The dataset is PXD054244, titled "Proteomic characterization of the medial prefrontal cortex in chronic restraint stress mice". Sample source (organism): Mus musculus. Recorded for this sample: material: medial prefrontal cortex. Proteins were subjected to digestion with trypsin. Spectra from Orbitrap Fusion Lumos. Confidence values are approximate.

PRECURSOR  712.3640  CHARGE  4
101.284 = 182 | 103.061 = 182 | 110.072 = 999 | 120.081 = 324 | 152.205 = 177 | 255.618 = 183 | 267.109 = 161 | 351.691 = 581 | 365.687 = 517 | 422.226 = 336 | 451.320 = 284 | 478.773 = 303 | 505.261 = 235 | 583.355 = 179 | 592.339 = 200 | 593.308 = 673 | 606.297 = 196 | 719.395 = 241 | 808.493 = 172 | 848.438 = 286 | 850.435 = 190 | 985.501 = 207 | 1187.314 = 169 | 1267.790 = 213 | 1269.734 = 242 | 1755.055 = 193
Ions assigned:
- y4, 505.261
- y5, 606.297
- y6, 719.395
- y7, 848.438
- y8, 985.501
- b2, 593.308
- b3^2, 365.687
- b4^2, 422.226
- b5^2, 478.773
- y6-17^2, 351.691
- EH internal, 267.109
- H immonium, 110.072
- F immonium, 120.081
Potential peptides:
  [TMTpro]-QC[Carbamidomethyl]HLLLDVFNSTEHELTVC[Carbamidomethyl]AR [probable, 90%]
PTMs: a TMTpro tag on the N-terminus, carbamidomethylation on C2 and carbamidomethylation on C19 | Chemical formula: C116[13C]7H197N33[15N]2O38S2 | Calculated monoisotopic mass: 2845.4176 Da | Precursor mass error: +3.3 ppm | Intensity explained: 66% | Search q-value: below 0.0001 | Organism: Mus musculus | Observed mass: 2845.427 Da